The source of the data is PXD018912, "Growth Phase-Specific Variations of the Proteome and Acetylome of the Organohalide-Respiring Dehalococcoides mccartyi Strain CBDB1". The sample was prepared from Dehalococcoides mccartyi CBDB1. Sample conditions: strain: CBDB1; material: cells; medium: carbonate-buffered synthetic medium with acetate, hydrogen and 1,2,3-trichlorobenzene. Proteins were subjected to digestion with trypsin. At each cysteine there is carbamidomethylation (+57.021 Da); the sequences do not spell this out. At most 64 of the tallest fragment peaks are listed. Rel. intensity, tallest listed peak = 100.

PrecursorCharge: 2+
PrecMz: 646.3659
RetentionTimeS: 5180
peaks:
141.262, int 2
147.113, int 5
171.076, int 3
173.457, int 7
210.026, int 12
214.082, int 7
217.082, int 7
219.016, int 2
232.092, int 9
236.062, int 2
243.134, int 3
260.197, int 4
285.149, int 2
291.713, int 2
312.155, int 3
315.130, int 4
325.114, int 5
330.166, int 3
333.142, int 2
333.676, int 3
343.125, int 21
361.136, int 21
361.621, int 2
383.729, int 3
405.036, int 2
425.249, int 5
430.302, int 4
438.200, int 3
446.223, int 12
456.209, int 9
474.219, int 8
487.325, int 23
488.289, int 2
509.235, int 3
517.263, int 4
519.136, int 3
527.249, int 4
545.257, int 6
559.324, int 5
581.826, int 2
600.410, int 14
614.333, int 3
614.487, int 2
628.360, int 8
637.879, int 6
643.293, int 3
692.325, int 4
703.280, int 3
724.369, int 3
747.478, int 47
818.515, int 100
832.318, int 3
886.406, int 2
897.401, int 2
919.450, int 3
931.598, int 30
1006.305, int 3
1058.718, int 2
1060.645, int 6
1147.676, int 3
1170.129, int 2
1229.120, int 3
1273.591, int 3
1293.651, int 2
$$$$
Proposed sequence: SGSEIAFIGGLIK
Estimated confidence: 0.99
Molecular formula: C59H98N14O18; Monoisotopic mass: 1290.7184 Da; Mass error: -0.9 ppm; Share of listed intensity explained: 74%; Source protein: Formate dehydrogenase, major subunit (fdnG, A0A916KLL6); Protein positions: 273-285; Residues whose order the peaks leave open: S1-G2
Labelled peaks: y8 = 818.515, y7 = 747.478, y9 = 931.598, y5 = 487.325, b4 = 361.136, b4-H2O = 343.125, y6 = 600.410, a5 = 446.223, b3 = 232.092, b5-H2O = 456.209, b5 = 474.219, SE internal = 217.082, b3-H2O = 214.082, y10 = 1060.645, b6 = 545.257, y1 = 147.113, y4 = 430.302, y2 = 260.197, a6 = 517.263, b7 = 692.325, b6-H2O = 527.249, y11 = 1147.676, SEI-H2O internal = 312.155, b10 = 919.450, EI internal = 243.134, SEI internal = 330.166, a4 = 333.142